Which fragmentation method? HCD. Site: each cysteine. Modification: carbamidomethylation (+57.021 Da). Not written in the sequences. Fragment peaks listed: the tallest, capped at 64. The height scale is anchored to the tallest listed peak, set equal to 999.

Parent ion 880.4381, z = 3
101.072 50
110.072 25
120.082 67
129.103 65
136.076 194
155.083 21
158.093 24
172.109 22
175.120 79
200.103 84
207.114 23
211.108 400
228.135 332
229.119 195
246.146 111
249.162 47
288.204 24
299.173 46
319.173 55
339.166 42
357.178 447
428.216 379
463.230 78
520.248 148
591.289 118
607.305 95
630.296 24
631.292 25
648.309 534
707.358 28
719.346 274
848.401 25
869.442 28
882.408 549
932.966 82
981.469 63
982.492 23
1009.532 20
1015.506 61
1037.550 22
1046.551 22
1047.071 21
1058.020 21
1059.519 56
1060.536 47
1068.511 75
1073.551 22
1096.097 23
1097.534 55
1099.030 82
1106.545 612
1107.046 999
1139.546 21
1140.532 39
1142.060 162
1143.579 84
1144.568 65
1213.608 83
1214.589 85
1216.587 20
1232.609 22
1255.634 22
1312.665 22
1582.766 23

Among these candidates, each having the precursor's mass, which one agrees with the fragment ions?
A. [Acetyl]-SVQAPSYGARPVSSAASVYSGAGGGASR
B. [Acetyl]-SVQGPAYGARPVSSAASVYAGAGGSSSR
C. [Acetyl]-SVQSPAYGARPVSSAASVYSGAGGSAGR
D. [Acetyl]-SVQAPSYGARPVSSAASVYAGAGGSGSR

D, sequence [Acetyl]-SVQAPSYGARPVSSAASVYAGAGGSGSR. How many b and y ions does each candidate match? 15 for A, 6 for B, 12 for C and 21 for D.

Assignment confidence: high, 99%
Labelled peaks: 101.072 = imm. Q, 136.076 = imm. Y, 158.093 = y1-NH3, 172.109 = internal QA-CO, 175.120 = y1, 200.103 = internal QA, 211.108 = b2-H2O, 228.135 = internal VQ, 229.119 = b2, 299.173 = internal VQA, 319.173 = y3, 339.166 = b3-H2O, 357.178 = b3, 428.216 = b4, 463.230 = y5, 520.248 = y6, 591.289 = y7, 630.296 = y8-H2O, 648.309 = y8, 719.346 = y9, 882.408 = y10, 932.966 = y21(2+), 981.469 = y11, 1058.020 = y23(2+), 1059.519 = b10, 1060.536 = b22(2+), 1068.511 = y12, 1097.534 = y24-H2O(2+), 1106.545 = y24(2+), 1107.046 = y24(2+) iso1, 1139.546 = y13, 1142.060 = y25(2+), 1255.634 = b12